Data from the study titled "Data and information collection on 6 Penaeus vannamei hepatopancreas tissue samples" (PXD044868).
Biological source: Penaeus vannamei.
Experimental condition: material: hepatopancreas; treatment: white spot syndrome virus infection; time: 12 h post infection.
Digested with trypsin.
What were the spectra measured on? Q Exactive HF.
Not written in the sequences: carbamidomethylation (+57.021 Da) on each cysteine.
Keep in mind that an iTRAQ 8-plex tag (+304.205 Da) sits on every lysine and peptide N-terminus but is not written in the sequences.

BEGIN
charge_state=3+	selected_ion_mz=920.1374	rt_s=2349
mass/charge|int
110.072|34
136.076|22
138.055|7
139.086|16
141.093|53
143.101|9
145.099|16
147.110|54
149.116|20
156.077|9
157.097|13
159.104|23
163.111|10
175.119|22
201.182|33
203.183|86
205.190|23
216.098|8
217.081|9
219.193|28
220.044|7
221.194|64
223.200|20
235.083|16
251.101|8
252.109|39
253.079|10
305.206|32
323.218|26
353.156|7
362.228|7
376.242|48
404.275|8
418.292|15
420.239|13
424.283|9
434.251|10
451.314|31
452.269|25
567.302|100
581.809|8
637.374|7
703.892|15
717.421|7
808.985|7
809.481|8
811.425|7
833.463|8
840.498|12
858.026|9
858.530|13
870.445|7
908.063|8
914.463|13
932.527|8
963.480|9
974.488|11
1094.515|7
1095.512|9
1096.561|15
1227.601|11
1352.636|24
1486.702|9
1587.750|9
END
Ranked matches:
1. FDPFYKPGSNAECGEK, low, 60%
2. anything else, low, 40%
Labelled peaks: b2 567.30; y1 451.31; b1 452.27; y10 1352.64; imm Y 136.08; y14++ 1096.56; b6++ 703.89; precursor-NH3+++ 914.46; b5 974.49; a1 424.28; y7-NH3 1094.52; y3 637.37; b4 811.43